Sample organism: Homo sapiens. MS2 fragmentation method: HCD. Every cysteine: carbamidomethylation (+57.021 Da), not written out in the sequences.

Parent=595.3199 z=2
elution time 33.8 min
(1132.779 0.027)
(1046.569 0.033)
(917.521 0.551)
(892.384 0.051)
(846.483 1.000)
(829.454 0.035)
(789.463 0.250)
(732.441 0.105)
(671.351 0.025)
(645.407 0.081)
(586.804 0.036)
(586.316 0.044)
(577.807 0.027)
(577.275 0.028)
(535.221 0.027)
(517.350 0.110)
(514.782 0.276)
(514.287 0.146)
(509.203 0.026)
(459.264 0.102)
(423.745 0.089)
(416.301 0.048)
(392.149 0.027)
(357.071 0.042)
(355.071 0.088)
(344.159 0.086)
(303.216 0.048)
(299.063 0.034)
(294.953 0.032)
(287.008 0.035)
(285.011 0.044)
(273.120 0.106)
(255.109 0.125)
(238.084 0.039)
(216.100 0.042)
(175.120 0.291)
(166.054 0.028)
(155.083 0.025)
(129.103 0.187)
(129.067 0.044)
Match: GSQAGGSQTLKR - almost certain, 99%
Formula: C47H84N18O18
Precursor mass error: +3.5 ppm
Backbone bonds with an ion: 9 of 11
Species: Homo sapiens
Stretches of unproven order: G1-Q3
Ions assigned: AG internal 129.067, y1 175.120, SQ internal 216.100, b3-H2O 255.109, b3 273.120, y2 303.216, b4 344.159, y3 416.301, y8 2+ 423.745, y9 2+ 459.264, y10-H2O 2+ 514.287, y10-NH3 2+ 514.782, y4 517.350, precursor-H2O 2+ 586.316, precursor-NH3 2+ 586.804, y5 645.407, y6 732.441, y7 789.463, y8-NH3 829.454, y8 846.483, y9 917.521